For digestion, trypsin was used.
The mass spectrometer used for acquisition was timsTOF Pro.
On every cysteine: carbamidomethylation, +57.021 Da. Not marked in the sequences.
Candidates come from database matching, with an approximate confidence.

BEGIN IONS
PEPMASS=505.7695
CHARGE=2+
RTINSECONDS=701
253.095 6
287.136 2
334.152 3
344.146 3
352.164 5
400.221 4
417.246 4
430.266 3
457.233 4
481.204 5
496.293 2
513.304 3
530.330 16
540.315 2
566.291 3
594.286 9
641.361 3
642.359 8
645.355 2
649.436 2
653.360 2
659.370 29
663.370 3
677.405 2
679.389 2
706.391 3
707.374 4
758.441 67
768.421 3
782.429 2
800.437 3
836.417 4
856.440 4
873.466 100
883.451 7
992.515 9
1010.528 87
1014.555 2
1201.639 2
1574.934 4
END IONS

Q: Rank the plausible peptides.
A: HDVELLER [very strong, 99%]

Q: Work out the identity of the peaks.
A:
m/z 253.10: b2
m/z 287.14: y2-NH3
m/z 334.15: b3-H2O
m/z 344.15: internal DVE
m/z 352.16: b3
m/z 400.22: y3-NH3
m/z 417.25: y3
m/z 457.23: internal DVEL
m/z 481.20: b4
m/z 513.30: y4-NH3
m/z 530.33: y4
m/z 566.29: a5
m/z 594.29: b5
m/z 641.36: y5-H2O
m/z 659.37: y5
m/z 707.37: b6
m/z 758.44: y6
m/z 836.42: b7
m/z 856.44: y7-NH3
m/z 873.47: y7
m/z 1010.53: precursor

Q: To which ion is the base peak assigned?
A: The m/z 873.466 peak is y7, meaning the last 7 residues (DVELLER), charge 1+.